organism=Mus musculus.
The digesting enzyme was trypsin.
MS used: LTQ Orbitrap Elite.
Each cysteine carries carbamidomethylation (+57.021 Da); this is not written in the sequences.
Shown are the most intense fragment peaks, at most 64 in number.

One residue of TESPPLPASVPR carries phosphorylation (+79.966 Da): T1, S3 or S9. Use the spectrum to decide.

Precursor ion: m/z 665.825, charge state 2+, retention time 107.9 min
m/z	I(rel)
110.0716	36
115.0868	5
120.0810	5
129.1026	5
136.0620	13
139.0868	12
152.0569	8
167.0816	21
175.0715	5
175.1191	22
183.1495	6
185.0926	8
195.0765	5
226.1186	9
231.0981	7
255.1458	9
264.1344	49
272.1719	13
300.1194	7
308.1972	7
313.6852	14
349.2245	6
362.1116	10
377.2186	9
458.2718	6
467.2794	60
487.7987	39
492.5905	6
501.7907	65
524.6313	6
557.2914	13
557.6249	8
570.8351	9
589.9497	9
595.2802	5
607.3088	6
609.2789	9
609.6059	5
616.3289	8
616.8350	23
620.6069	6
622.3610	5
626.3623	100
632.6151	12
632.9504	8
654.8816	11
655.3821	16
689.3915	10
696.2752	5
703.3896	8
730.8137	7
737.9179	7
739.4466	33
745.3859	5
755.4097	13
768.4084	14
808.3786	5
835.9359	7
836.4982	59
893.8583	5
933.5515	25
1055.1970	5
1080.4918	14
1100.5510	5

Compatible with b2 at 231.0981 and y10 at 1100.5510: S3. Not compatible: T1. A fit to y9^2 at 467.2794, y6 at 626.3623 and y8 at 836.4982 is obtained with S3 and not with S9. It is on S3, making the peptide TES[Phospho]PPLPASVPR.

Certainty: 0.99
Marked peaks:
175.1191 → y1
231.0981 → b2
255.1458 → y2-NH3
272.1719 → y2
300.1194 → b3-H3PO4
308.1972 → internal PPL
313.6852 → y6^2
362.1116 → internal S[Phospho]PP
458.2718 → y4
467.2794 → y9^2
501.7907 → y10-H3PO4^2
607.3088 → b6-H3PO4
616.8350 → precursor-H3PO4^2
626.3623 → y6
739.4466 → y7
836.4982 → y8
933.5515 → y9
1100.5510 → y10